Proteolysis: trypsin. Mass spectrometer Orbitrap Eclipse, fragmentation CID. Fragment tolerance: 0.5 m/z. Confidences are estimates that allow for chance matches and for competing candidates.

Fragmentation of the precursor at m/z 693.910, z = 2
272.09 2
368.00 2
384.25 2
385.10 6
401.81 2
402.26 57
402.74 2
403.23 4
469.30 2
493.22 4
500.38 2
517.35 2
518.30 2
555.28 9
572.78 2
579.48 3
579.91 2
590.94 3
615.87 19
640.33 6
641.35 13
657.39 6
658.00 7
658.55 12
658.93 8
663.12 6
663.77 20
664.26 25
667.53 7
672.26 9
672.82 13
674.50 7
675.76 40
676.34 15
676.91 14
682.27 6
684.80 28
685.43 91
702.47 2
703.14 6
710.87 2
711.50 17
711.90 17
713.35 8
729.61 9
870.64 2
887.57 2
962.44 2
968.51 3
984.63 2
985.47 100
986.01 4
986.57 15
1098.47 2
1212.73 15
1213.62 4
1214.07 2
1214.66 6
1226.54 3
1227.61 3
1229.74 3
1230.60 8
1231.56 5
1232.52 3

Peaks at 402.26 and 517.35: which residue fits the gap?
With a residue mass of 115.03, aspartate (D) matches the gap of 115.09.

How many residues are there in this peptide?
Length: 9 residues.

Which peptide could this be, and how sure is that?
(tmtpro)-VNRPVDINR, confident

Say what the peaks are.
402.26 (y3+); 517.35 (y4+); 713.35 (y6+); 674.50 (b3+); 870.64 (b5+); 985.47 (b6+); 1212.73 (b8+); 272.09 (y2-NH3+); 384.25 (y3-H2O+); 657.39 (b3-NH3+); 968.51 (b6-NH3+); 684.80 (prec-H2O++); 1213.62 (b8+ isotope)

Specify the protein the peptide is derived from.
Alkaline phosphatase family protein (KY5_6939, A0A291QKA5), residues 246 to 254.

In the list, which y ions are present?
y3, y4 and y6.

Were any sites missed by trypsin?
Missed sites: 0.